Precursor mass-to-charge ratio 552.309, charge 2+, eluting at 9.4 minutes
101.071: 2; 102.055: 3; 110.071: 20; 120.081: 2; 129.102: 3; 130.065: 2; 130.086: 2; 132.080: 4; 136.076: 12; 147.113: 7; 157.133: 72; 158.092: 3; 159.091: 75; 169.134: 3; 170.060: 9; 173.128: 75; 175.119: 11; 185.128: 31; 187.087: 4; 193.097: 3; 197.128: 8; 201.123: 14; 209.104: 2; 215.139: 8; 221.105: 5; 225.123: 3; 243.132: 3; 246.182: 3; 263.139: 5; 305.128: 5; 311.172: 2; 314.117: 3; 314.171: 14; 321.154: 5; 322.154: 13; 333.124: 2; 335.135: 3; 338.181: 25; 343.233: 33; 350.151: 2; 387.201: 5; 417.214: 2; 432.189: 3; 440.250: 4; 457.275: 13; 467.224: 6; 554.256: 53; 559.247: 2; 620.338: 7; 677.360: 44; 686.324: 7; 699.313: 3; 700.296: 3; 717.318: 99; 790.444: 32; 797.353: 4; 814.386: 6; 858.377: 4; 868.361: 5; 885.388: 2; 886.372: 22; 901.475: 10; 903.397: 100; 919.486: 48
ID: AIELGYNPVK
Conf.: 99%
Next best: nothing close
Calculated monoisotopic mass: 1102.6023 Da; Explained intensity: 35%; Bond coverage: 8 of 9; Order not fixed by the main ion series: A1-I2
What each peak is: 102.055 = immonium E; 129.102 = y1-18; 130.086 = y1-17; 136.076 = immonium Y; 147.113 = y1; 157.133 = a2; 185.128 = b2; 246.182 = y2; 311.172 = internal NPV; 314.171 = b3; 335.135 = internal GYN; 343.233 = y3; 432.189 = internal GYNP; 440.250 = y4-17; 457.275 = y4; 620.338 = y5; 677.360 = y6; 790.444 = y7; 901.475 = y8-18; 919.486 = y8

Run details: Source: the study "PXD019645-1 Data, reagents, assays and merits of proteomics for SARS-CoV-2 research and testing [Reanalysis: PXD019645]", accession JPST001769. The protease used was trypsin. The instrument in this experiment was Orbitrap Fusion Lumos.